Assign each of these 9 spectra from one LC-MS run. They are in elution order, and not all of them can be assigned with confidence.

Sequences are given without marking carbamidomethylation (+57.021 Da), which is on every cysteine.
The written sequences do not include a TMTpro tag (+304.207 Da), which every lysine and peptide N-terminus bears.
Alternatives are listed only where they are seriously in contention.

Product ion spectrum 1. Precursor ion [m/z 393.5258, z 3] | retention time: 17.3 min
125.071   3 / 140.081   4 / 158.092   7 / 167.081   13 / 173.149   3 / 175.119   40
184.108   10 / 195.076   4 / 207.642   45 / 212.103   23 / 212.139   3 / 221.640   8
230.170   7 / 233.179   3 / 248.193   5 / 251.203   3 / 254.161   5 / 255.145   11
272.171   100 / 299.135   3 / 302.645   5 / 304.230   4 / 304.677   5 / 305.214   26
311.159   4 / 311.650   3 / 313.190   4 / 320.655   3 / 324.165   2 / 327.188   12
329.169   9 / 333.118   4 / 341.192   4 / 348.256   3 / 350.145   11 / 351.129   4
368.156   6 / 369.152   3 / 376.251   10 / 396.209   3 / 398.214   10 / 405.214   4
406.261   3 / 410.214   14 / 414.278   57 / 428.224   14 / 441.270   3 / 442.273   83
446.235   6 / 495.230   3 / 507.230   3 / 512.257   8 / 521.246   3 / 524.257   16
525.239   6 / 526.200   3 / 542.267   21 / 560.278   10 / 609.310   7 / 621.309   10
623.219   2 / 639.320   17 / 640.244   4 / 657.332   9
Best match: HPNSS(ph)PR (good, 95%)
Monoisotopic mass: 1177.5566 Da; Share of listed intensity explained: 62%; Bond coverage: 5 of 6; Protein: AT-rich interactive domain-containing protein 4A (ARID4A, P29374); Protein positions: 1160-1166
Peak assignments: {"y2": 272.171, "b1": 442.273, "a1": 414.278, "y1": 175.119, "cleaved tag": 305.214, "int PN": 212.103, "y5-H3PO4": 542.267, "y6-H3PO4": 639.320, "y4-H3PO4": 428.224, "b3^2": 327.188, "y2-NH3": 255.145, "int PN-CO": 184.108, "b1^2": 221.640, "y1-NH3": 158.092, "y2-H2O": 254.161, "y5": 640.244, "y3-H3PO4": 341.192, "b5-H3PO4^2": 405.214, "y6^2": 369.152, "y4": 526.200, "int PNS": 299.135, "y5-NH3": 623.219}

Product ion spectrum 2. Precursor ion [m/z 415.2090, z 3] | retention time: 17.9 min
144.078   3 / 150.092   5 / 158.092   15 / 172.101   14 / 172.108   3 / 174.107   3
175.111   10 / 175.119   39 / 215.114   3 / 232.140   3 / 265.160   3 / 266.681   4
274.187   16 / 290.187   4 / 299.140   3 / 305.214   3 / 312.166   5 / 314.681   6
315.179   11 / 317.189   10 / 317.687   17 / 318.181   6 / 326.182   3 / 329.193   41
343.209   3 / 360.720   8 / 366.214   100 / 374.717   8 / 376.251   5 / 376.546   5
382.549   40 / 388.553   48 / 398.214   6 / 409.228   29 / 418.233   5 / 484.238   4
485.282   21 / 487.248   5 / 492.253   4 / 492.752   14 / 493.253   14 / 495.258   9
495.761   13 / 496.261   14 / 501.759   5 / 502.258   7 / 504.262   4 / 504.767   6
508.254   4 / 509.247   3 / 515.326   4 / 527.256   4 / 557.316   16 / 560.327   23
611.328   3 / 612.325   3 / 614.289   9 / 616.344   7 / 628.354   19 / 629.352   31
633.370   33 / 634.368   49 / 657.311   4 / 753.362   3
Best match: ARSES(ph)PGR (firm, 99%)
Monoisotopic mass: 1242.6043 Da; Share of listed intensity explained: 27%; Bond coverage: 6 of 7; Protein: Zinc finger and BTB domain-containing protein 37 (ZBTB37, Q5TC79); Protein positions: 324-331
Peak assignments: {"y3": 329.193, "precursor-H3PO4^3": 382.549, "y1": 175.119, "b5-H3PO4^2": 409.228, "y1-NH3": 158.092, "y6-H3PO4": 614.289, "b4^2": 374.717, "y4-H3PO4": 398.214, "b1": 376.251, "y3-NH3": 312.166, "y5-H3PO4": 527.256, "b2^2": 266.681, "b2-NH3": 515.326, "y2-NH3": 215.114, "y2": 232.140, "cleaved tag": 305.214}

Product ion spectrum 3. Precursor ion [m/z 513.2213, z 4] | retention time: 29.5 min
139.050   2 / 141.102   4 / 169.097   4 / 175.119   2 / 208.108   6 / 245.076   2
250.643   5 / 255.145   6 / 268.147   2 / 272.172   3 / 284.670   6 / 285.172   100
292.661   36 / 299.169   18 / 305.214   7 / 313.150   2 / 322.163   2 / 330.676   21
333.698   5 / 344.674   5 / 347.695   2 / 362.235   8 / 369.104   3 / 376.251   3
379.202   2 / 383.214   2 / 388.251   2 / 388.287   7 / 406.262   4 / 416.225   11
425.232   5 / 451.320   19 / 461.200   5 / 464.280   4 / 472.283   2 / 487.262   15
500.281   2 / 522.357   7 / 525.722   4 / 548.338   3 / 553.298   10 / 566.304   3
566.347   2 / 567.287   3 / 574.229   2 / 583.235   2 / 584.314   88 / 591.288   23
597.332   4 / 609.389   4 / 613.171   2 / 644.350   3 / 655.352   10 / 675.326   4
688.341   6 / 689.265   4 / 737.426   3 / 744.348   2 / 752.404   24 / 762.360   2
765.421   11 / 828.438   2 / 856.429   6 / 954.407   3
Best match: TM(ox)S(ph)SDDEDCSAK (tentative, 45%); else TM(ox)SS(ph)DDEDCSAK (tentative, 40%)
Protein: Integrator complex subunit 10 (INTS10, Q9NVR2); Protein positions: 379-390
Peak assignments (top candidate): {"y1": 451.320, "b2": 553.298, "y2": 522.357, "cleaved tag": 305.214, "y3": 609.389, "b1": 406.262}

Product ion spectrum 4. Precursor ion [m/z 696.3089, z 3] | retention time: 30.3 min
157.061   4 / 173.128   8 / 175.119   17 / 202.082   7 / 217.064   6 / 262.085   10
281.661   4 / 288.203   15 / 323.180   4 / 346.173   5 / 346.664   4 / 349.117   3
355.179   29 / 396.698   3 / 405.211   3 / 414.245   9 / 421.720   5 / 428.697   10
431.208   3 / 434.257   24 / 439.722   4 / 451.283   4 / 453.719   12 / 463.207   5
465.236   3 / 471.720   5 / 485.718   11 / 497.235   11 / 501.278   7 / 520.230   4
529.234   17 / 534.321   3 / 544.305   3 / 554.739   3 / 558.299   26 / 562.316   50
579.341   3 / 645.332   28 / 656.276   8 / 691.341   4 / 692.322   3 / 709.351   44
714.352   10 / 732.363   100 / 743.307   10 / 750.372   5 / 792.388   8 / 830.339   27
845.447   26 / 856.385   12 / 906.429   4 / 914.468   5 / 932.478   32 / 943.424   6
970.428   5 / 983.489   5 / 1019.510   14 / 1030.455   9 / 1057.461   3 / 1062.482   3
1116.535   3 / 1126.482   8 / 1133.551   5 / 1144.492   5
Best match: EQM(ox)M(ox)NSSISSGSGS(ph)LR (good, 95%); else EQM(ox)M(ox)NSSISSGS(ph)GSLR (speculative, 5%)
Monoisotopic mass: 2085.9033 Da; Share of listed intensity explained: 74%; Bond coverage: 12 of 15; Protein: Disks large homolog 1 (DLG1, Q12959); Protein positions: 562-577
Peak assignments (top candidate): {"y8-H3PO4": 732.363, "b2": 562.316, "b3": 709.351, "y10-H3PO4": 932.478, "y7-H3PO4": 645.332, "y8": 830.339, "y6-H3PO4": 558.299, "y9-H3PO4": 845.447, "b1": 434.257, "y1": 175.119, "y2": 288.203, "y11-H3PO4": 1019.510, "b4": 856.385, "int M(ox)N": 262.085, "y7": 743.307, "y4-H3PO4": 414.245, "y10": 1030.455, "b4-CH4SO": 792.388, "b7-H2O": 1126.482, "y6": 656.276, "int NS": 202.082, "y5-H3PO4": 501.278, "y9": 943.424, "y12-H3PO4": 1133.551, "b7": 1144.492, "y9-H2O^2": 463.207, "b5": 970.428, "b3-H2O": 691.341, "b5-CH4SO": 906.429, "b2-H2O": 544.305, "a2": 534.321, "b3-NH3": 692.322, "b6": 1057.461, "int M(ox)NS": 349.117}

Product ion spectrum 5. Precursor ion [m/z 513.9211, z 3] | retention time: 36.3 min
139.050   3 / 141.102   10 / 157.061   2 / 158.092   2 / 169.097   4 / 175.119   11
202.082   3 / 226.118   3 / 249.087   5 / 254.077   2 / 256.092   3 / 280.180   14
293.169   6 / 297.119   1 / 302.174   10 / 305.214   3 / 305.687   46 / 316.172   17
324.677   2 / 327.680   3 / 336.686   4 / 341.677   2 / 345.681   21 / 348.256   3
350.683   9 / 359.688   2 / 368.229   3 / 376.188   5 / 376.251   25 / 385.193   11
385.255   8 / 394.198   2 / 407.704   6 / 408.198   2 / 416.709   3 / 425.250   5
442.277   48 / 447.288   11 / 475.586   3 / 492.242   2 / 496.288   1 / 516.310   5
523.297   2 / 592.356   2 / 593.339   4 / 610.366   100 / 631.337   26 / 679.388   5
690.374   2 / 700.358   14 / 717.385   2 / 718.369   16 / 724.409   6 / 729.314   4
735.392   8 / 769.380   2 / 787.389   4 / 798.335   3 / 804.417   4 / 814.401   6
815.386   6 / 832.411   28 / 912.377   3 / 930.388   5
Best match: AAS(ph)DSNPAGPLR (firm, 99%)
Monoisotopic mass: 1538.7415 Da; Share of listed intensity explained: 66%; Bond coverage: 8 of 11; Protein: Methyltransferase-like protein 22 (METTL22, Q9BUU2); Protein positions: 130-141
Peak assignments: {"y6": 610.366, "y4": 442.277, "y6^2": 305.687, "b6-H3PO4": 832.411, "b4-H3PO4": 631.337, "b1": 376.251, "b5-H3PO4": 718.369, "b2": 447.288, "y1": 175.119, "int PA-CO": 141.102, "y3": 385.255, "y7": 724.409, "b6": 930.388, "y4-NH3": 425.250, "b3-H3PO4": 516.310, "y6-NH3": 593.339, "int PA": 169.097, "b4": 729.314, "b6-H2O": 912.377, "int PAG": 226.118, "b5-H2O": 798.335, "a1": 348.256, "y3-NH3": 368.229, "int SN": 202.082, "cleaved tag": 305.214, "y1-NH3": 158.092, "y5-NH3": 496.288}

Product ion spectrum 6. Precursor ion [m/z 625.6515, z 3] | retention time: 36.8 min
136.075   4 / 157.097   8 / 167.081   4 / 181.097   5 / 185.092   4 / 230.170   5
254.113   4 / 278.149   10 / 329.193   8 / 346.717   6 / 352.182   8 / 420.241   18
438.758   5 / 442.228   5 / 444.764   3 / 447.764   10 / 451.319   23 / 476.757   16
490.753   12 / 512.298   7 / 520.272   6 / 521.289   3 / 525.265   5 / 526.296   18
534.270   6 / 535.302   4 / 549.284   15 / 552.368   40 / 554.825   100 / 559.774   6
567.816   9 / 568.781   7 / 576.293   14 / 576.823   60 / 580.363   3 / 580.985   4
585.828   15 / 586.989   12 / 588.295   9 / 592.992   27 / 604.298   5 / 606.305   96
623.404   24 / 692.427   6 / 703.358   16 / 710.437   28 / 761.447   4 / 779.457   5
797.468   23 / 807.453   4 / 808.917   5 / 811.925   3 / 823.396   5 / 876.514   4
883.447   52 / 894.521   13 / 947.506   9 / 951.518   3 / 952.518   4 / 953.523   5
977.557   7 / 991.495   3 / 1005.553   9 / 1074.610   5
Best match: DEGPPT(ph)PSSATK (firm, 99%)
Monoisotopic mass: 1873.9320 Da; Share of listed intensity explained: 52%; Bond coverage: 10 of 11; Protein: Oxysterol-binding protein-related protein 5 (OSBPL5, Q9H0X9); Protein positions: 59-70
Peak assignments: {"b3": 606.305, "b6-H3PO4": 883.447, "y2": 552.368, "y4": 710.437, "precursor-H3PO4^3": 592.992, "y3": 623.404, "y1": 451.319, "y5": 797.468, "b1": 420.241, "b4": 703.358, "b2": 549.284, "y6": 894.521, "y6^2": 447.764, "b3-H2O": 588.295, "int PS-CO": 157.097, "y7-H3PO4": 977.557, "y4-H2O^2": 346.717, "y4-H2O": 692.427, "y8-H3PO4": 1074.610, "y5-H2O": 779.457, "y6-H2O^2": 438.758, "int PS-H2O": 167.081, "y6-H2O": 876.514, "int PS": 185.092, "a2": 521.289}

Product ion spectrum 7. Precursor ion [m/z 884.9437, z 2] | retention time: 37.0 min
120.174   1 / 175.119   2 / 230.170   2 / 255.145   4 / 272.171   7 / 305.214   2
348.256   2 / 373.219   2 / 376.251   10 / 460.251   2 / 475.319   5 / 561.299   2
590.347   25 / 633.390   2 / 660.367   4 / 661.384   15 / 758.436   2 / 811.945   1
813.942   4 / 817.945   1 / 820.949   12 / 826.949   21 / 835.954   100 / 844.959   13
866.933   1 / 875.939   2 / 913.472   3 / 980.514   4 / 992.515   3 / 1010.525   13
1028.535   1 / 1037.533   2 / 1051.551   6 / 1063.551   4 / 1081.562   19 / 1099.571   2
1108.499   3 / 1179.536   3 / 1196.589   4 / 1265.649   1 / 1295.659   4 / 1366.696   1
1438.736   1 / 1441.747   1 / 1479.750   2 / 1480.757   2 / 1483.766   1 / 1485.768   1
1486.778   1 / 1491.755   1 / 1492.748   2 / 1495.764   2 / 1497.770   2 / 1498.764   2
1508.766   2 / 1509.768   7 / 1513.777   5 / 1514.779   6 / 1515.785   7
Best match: AVDAPPSS(ph)VTSTPR (tentative, 55%); else AVDAPPS(ph)SVTSTPR (tentative, 45%)
Protein: CAP-Gly domain-containing linker protein 3 (CLIP3, Q96DZ5); Protein positions: 363-376
Peak assignments (top candidate): {"precursor-H3PO4^2": 835.954, "b3": 590.347, "y11-H3PO4": 1081.562, "b4": 661.384, "y10-H3PO4": 1010.525, "b1": 376.251, "y2": 272.171, "b2": 475.319, "y12-H3PO4": 1196.589, "y6": 660.367, "y2-NH3": 255.145, "y13-H3PO4": 1295.659, "y10": 1108.499, "y9-H3PO4": 913.472, "y11": 1179.536, "a1": 348.256, "y5": 561.299, "y3": 373.219, "cleaved tag": 305.214, "b5": 758.436, "y1": 175.119, "precursor-H2O^2": 875.939, "y4": 460.251, "a4": 633.390}

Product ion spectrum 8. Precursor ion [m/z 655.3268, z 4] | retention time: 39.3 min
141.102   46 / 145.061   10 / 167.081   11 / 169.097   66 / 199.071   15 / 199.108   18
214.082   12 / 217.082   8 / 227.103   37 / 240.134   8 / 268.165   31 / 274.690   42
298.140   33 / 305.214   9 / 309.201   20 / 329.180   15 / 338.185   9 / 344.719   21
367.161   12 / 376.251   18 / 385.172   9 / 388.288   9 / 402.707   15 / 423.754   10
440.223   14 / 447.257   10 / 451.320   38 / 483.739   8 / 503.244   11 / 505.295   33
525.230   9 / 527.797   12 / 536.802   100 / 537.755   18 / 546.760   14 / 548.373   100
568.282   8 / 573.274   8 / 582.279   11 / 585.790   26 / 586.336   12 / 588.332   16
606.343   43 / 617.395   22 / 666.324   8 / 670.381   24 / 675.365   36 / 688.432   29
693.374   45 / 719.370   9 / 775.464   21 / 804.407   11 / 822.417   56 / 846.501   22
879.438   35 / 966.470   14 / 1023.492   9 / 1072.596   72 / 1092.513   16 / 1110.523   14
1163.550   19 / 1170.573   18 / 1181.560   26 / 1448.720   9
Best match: AETSEGSGSAPAVPEASAS(ph)PK (firm, 99%)
Monoisotopic mass: 2617.2770 Da; Share of listed intensity explained: 86%; Bond coverage: 13 of 20; Protein: Methyl-CpG-binding protein 2 (MECP2, P51608); Protein positions: 62-82
Peak assignments: {"y8-H3PO4^2": 536.802, "y2": 548.373, "y8-H3PO4": 1072.596, "int AP": 169.097, "b5": 822.417, "int AP-CO": 141.102, "b4": 693.374, "b3": 606.343, "y2^2": 274.690, "y1": 451.320, "int PE": 227.103, "b4-H2O": 675.365, "b6": 879.438, "int PEA": 298.140, "b2": 505.295, "int PAV": 268.165, "y4-H3PO4": 688.432, "y8^2": 585.790, "b10": 1181.560, "y11-H3PO4^2": 670.381, "y3-H3PO4": 617.395, "y6-H3PO4": 846.501, "y5-H3PO4": 775.464, "y4-H3PO4^2": 344.719, "y3-H3PO4^2": 309.201, "b10-H2O": 1163.550, "y8": 1170.573, "b1": 376.251, "int PE-CO": 199.108, "b3-H2O": 588.332, "b9-H2O": 1092.513, "int SE-H2O": 199.071, "b9": 1110.523, "b7": 966.470, "y9-H3PO4^2": 586.336, "b5-H2O": 804.407, "int GS": 145.061, "y6-H3PO4^2": 423.754, "int PEAS": 385.172, "b13": 1448.720, "y11^2": 719.370, "b8": 1023.492, "cleaved tag": 305.214, "int APA": 240.134, "int SE": 217.082}

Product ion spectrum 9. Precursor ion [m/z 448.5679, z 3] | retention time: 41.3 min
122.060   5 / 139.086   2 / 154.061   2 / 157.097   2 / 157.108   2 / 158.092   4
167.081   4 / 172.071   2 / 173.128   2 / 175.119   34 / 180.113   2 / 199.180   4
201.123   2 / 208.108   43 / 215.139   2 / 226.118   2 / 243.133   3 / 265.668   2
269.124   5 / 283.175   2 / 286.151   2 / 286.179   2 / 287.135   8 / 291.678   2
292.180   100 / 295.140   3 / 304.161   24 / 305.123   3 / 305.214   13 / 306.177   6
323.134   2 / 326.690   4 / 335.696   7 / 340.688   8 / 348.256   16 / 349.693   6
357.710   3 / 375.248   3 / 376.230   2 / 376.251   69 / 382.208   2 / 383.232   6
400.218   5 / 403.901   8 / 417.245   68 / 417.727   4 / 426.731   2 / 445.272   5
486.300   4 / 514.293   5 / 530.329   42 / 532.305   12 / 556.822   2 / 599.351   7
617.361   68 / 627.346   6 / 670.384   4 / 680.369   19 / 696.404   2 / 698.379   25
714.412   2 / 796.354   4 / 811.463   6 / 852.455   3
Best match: ASS(ph)PSLIER (tentative, 60%); else AS(ph)SPSLIER (speculative, 35%)
Protein: Uncharacterized protein C1orf226 (C1orf226, A1L170); Protein positions: 221-229
Peak assignments (top candidate): {"b1": 376.251, "y5": 617.361, "y3": 417.245, "y4": 530.329, "y1": 175.119, "y2": 304.161, "a1": 348.256, "cleaved tag": 305.214, "b3-H3PO4": 532.305, "y2-NH3": 287.135, "y5-H2O": 599.351, "y3-NH3": 400.218, "b2-H2O": 445.272, "b5-H2O": 796.354, "y1-NH3": 158.092, "y6^2": 357.710, "int IE": 243.133, "y4^2": 265.668, "y6": 714.412, "int IE-CO": 215.139, "int SL-CO": 173.128, "int SL": 201.123, "y6-H2O": 696.404, "y2-H2O": 286.151, "y1-H2O": 157.108}

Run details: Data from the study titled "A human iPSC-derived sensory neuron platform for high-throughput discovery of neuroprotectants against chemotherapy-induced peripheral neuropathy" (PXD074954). Source species: Homo sapiens. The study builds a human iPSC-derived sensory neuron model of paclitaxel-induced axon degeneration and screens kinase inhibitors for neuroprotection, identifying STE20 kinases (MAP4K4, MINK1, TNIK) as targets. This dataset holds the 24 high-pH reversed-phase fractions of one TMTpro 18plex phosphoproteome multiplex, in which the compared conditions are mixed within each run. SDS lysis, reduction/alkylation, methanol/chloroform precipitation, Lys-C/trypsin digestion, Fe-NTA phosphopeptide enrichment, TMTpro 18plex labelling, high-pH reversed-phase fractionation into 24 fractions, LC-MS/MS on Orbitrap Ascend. Recorded for this sample: run type: fraction series; extract: Fe-NTA phosphopeptide enrichment; fraction: 9. Cleavage enzyme: trypsin. Tandem mass spectra were obtained on Orbitrap Ascend by means of HCD fragmentation.